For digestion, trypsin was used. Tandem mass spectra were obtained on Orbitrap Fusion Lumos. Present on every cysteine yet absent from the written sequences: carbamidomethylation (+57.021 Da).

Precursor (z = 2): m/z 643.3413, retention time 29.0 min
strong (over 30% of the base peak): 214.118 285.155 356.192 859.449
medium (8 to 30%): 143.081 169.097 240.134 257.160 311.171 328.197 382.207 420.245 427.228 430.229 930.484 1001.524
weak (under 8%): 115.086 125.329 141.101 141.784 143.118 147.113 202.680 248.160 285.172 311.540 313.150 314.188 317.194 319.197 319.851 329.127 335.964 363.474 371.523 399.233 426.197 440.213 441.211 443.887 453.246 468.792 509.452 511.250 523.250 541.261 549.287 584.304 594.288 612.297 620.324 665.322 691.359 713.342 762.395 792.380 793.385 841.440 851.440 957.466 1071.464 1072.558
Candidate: AAAAAAPAAAETATK
Assignment confidence: near certain, 99%
Modifications: none
Precursor mass error: +0.5 ppm
Intensity explained: 87%
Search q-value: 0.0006
Residues whose order the peaks leave open: none
Interpreted peaks:
mz,ion
147.113,y1
248.160,y2
319.197,y3
420.245,y4
549.287,y5
620.324,y6
691.359,y7
762.395,y8
859.449,y9
430.229,y9^2+
930.484,y10
1001.524,y11
1072.558,y12
143.081,b2
214.118,b3
285.155,b4
356.192,b5
427.228,b6
841.440,y9-18
115.086,a2
257.160,a4
328.197,a5
399.233,a6
141.101,int(AP-28)
169.097,int(AP)
240.134,int(AAP)
311.171,int(AAAP)
440.213,int(PAAAE)
541.261,int(PAAAET)
441.211,int(PAAAE) isotope